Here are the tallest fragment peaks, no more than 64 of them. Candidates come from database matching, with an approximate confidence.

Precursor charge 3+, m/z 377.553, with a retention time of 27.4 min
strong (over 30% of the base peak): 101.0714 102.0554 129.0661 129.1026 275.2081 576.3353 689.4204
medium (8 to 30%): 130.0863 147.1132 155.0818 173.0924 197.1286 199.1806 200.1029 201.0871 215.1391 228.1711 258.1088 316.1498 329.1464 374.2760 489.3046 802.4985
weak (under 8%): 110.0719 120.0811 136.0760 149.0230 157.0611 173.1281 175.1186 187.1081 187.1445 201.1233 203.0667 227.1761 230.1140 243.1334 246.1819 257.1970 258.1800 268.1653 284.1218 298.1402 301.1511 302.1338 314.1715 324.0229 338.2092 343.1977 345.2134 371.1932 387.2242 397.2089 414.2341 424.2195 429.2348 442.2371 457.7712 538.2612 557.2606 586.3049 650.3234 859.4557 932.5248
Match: AGAEIISDVKK [0.99]
Calculated mass: 1129.6343 Da | Bonds covered: 9 of 10 | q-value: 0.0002 | Protein: proton-translocating NAD(P)(+) transhydrogenase (TPE_1738, S5ZNP3) | Location: 44-54 | Residues the ladder does not order: A1-G2
Fragment matches: a_2 (101.0714) | imm E (102.0554) | b_2 (129.0661) | y_1-H2O (129.1026) | y_1-NH3 (130.0863) | y_1 (147.1132) | int. AE-CO (173.0924) | int. IS-CO (173.1281) | int. II-CO (199.1806) | b_3 (200.1029) | int. AE (201.0871) | int. IS (201.1233) | int. SD (203.0667) | int. EI-CO (215.1391) | int. II (227.1761) | int. VK (228.1711) | int. EI (243.1334) | y_2-H2O (257.1970) | int. GAE (258.1088) | y_2-NH3 (258.1800) | y_2 (275.2081) | int. SDV-H2O (284.1218) | int. ISD-H2O (298.1402) | a_4 (301.1511) | int. SDV (302.1338) | int. AEI (314.1715) | int. ISD (316.1498) | b_4 (329.1464) | int. DVK (343.1977) | y_6²⁺ (345.2134) | int. GAEI (371.1932) | y_3 (374.2760) | b_5-H2O (424.2195) | int. IISD (429.2348) | y_4 (489.3046) | y_5 (576.3353) | y_6 (689.4204) | y_7 (802.4985)

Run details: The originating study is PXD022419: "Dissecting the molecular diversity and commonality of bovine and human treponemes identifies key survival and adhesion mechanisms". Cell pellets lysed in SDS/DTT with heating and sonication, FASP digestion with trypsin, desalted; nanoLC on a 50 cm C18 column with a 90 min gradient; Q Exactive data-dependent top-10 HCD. The sample: organism: Treponema pedis; material: cell pellet. Digested with trypsin. The data come from Q Exactive.